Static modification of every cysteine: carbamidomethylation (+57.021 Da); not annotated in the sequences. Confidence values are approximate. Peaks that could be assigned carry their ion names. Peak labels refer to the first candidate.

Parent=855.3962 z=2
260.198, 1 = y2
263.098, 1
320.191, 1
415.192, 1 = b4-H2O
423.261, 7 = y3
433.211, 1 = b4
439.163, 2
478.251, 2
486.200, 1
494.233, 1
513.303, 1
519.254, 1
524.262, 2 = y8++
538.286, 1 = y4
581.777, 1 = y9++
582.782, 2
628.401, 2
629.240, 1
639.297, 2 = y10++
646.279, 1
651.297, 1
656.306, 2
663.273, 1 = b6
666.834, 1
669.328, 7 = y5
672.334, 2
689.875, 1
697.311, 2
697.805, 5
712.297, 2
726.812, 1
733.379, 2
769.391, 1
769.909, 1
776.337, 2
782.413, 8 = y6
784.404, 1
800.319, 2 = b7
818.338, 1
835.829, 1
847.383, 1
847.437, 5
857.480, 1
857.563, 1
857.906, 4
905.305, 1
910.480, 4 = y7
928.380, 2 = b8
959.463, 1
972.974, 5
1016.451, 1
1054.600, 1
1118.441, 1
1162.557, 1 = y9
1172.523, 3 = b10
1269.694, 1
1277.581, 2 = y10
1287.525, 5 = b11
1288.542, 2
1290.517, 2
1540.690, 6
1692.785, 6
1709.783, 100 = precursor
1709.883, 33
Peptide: GLFDDDHQLMDYLK 99%
Molecular formula: C76H112N18O25S
Explained intensity: 56%
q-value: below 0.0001
Protein: Trigger factor (SAMN05444388_101211, A0A1M5G1I2)

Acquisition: Sampled organism(s): Flavobacterium johnsoniae. The sample: medium: CYE medium. Proteins were digested with trypsin. MS instrument: timsTOF Pro.